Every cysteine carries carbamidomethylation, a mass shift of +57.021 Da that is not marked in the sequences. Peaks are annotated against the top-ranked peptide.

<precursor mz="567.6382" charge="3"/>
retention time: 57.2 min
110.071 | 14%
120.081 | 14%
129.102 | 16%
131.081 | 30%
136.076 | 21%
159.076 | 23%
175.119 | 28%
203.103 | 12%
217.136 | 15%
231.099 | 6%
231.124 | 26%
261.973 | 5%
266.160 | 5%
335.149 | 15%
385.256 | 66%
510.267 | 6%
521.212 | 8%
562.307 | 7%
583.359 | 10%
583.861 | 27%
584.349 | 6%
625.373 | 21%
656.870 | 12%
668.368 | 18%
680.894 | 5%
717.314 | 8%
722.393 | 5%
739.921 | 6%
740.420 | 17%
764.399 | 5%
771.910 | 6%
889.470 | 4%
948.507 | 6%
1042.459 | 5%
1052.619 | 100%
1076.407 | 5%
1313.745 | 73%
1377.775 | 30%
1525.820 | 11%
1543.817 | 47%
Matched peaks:
175.119	y1
385.256	y3
1052.619	y9
583.359	y10^2+
656.870	y11^2+
771.910	y13^2+
159.076	b2
1377.775	y12-CH4SO
1525.820	y13-NH3
739.921	y13-CH4SO^2+
131.081	a2
668.368	int. PVTVRD
Best hit: SATEM[+15.9949]LPVTVRDPIR (confidence 90%)
Chemical formula: C72H125N21O24S; Precursor mass error: +0.0 ppm; Matched intensity: 46%; Bonds covered: 6 of 14; From protein: Uncharacterized protein, isoform B (Dmel\CG15824, Q9VPV1); Residues: 587-601; Taxon: Drosophila melanogaster; Neutral mass: 1699.893 Da; Order taken from the database: S1-A2, T3-E4, P7-D12, P13-I14

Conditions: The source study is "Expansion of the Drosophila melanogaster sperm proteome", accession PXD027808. Sample source (organism): Drosophila melanogaster. Sample details: strain: w1118; material: sperm from seminal vesicles; time: 7 days old; medium: cornmeal medium. Proteins were proteolysed with trypsin. The data come from Q Exactive.